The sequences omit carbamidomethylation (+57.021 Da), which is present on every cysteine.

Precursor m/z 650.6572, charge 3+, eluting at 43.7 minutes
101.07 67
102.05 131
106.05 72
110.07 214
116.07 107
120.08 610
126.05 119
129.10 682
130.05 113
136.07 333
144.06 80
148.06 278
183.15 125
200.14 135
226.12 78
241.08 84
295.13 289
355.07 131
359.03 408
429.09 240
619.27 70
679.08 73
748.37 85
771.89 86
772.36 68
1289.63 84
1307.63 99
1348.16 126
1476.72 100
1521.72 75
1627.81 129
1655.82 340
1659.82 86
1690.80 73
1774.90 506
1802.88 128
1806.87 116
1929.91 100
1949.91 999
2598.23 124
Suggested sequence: [Acetyl]-TDSKYFTTNKKGEIFE (90%)
Formula: C88H132N20O30; Calculated monoisotopic mass: 1948.9418 Da; Share of listed intensity explained: 42%; Order not fixed by the main ion series: D2-K4, Y5-I14
Explained peaks:
- 148.06: y1
- 295.13: y2
- 1476.72: y12
- 1806.87: y15
- 144.06: b1
- 1655.82: b14
- 1802.88: b15
- 130.05: y1-H2O
- 241.08: b2-H2O
- 619.27: b5-H2O
- 116.07: a1
- 1774.90: a15
- 102.05: imm. E
- 120.08: imm. F
- 136.07: imm. Y

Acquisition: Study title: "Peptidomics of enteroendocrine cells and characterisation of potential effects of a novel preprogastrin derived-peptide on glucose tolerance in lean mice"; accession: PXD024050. This one is from Mus musculus. Was there a digestion step? No, the peptides were measured without protease treatment. The instrument used was Q Exactive.